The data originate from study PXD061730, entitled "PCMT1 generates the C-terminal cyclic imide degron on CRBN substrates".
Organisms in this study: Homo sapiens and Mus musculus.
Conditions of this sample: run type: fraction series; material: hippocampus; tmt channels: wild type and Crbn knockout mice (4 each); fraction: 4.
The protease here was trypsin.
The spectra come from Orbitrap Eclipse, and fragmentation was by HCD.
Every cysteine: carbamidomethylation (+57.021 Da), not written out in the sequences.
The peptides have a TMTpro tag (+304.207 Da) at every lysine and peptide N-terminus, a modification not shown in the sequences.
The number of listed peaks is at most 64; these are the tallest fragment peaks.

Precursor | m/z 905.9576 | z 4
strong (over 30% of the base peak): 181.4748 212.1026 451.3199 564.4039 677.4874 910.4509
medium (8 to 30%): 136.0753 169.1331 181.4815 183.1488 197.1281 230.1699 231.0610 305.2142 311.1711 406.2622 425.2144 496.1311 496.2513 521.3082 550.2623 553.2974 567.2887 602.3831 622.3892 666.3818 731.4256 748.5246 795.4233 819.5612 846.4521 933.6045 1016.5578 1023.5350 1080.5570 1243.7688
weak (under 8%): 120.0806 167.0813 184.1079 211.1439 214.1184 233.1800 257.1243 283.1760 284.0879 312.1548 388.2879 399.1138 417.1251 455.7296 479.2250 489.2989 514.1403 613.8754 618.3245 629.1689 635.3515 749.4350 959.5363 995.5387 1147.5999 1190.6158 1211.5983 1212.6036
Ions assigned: y1 = 451.3199 | y2 = 564.4039 | y3 = 677.4874 | y4 = 748.5246 | y5 = 819.5612 | y6 = 933.6045 | y9 = 1243.7688 | y9++ = 622.3892 | b1 = 406.2622 | b2 = 553.2974 | b3 = 666.3818 | b4 = 795.4233 | b5 = 910.4509 | b6 = 1023.5350 | b7 = 1080.5570 | b8 = 1211.5983 | y9-NH3++ = 613.8754 | b2-CH4SO = 489.2989 | b3-CH4SO = 602.3831 | b4-CH4SO = 731.4256 | b5-CH4SO = 846.4521 | b6-CH4SO = 959.5363 | b7-CH4SO = 1016.5578 | b8-CH4SO = 1147.5999 | a6 = 995.5387 | PV-CO internal = 169.1331 | PL-CO internal = 183.1488 | PN-CO internal = 184.1079 | PV internal = 197.1281 | PL internal = 211.1439 | PN internal = 212.1026 | NV internal = 214.1184 | DD internal = 231.0610 | NAA internal = 257.1243 | PNV internal = 311.1711 | DPV internal = 312.1548 | EGDD internal = 417.1251 | PNVN internal = 425.2144 | PNVNA internal = 496.2513 | PLPNV internal = 521.3082 | PNVNAA internal = 567.2887 | PLPNVN internal = 635.3515 | tag ion = 305.2142 | b8 iso1 = 1212.6036
Possible sequences:
* TM(ox)LEDLGMDNEGDDDPVPLPNVNAAILK (90%)
Modified residues: oxidation on M2
Formula: C143[13C]14H256N34[15N]4O54S2
Calculated monoisotopic mass: 3619.8247 Da
Intensity explained: 76%
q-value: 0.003
Source protein: S-phase kinase-associated protein 1 (Skp1, Q3TL58)
Species: Mus musculus
Precursor neutral mass: 3619.801 Da